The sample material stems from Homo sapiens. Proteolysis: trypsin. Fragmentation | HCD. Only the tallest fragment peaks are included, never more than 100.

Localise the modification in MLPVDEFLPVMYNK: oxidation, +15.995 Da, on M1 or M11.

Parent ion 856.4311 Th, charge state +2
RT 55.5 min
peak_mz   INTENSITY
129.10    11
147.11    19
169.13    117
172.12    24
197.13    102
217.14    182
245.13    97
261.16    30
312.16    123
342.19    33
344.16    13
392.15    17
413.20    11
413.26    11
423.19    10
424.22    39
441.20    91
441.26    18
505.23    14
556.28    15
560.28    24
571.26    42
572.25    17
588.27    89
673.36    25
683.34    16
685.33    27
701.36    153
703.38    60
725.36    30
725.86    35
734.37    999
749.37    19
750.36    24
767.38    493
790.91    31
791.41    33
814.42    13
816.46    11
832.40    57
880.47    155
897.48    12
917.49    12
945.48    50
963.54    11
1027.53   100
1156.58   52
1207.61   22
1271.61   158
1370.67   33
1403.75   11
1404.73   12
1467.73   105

M11 is the modified position, so the peptide reads MLPVDEFLPVM(ox)YNK. The ion evidence from y6 at 767.38, y7 at 880.47 and y10 at 1271.61 matches a modified M11 and not a modification on M1.

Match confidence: 99%
Peak annotations: y1-H2O 129.10; y1 147.11; internal PV-CO 169.13; internal PV 197.13; a2 217.14; b2 245.13; y2 261.16; internal PVD 312.16; b3 342.19; internal PVM(ox) 344.16; internal DEF 392.15; a4 413.26; y3 424.22; internal PVDE 441.20; b4 441.26; internal DEFL 505.23; b5 556.28; y4 571.26; internal PVDEF 588.27; b6 685.33; internal PVDEFL 701.36; y6-CH4SO 703.38; y12-H2O++ 725.36; y12-H2O++ isotope 725.86; y12++ 734.37; y6-NH3 750.36; y6 767.38; y13++ 790.91; y13++ isotope 791.41; b7 832.40; y7 880.47; a8 917.49; b8 945.48; y8-CH4SO 963.54; y8 1027.53; y9 1156.58; y10-CH4SO 1207.61; y10 1271.61; y11 1370.67; y12 1467.73